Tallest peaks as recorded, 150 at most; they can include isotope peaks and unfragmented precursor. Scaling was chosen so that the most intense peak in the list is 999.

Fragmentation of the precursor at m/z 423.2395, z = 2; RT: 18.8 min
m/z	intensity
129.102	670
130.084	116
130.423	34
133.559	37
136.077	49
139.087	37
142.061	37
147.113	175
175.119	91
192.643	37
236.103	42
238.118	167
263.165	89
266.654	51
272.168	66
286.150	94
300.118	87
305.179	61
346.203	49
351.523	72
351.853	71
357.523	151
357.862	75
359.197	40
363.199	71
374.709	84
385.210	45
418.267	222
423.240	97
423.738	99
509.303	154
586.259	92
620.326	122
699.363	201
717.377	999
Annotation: 147.113 -> y1, 305.179 -> y3, 418.267 -> y4, 620.326 -> y6, 717.377 -> y7, 359.197 -> y7++, 699.363 -> b7, 129.102 -> y1-H2O, 130.084 -> y1-NH3, 423.240 -> p++, 300.118 -> int. PSD, 423.738 -> p++ isotope
Proposed peptide: KPSDLGTK
Confidence: very strong
Other candidates: -
Molecular formula: C36H64N10O13 | Mass error: -1.2 ppm | Explained intensity: 63% | Bond coverage: 5 of 7 | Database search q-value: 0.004 | Protein match: Stress-induced-phosphoprotein 1 (STIP1, P31948) | Neutral mass: 844.464 Da | Termini: one end was not made by the enzyme | Residues whose order the peaks leave open: S3-D4, G6-T7

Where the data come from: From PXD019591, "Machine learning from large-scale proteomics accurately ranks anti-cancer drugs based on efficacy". This sample is of Homo sapiens origin. Peptides were produced with trypsin as the protease. Acquisition instrument: Q Exactive Plus.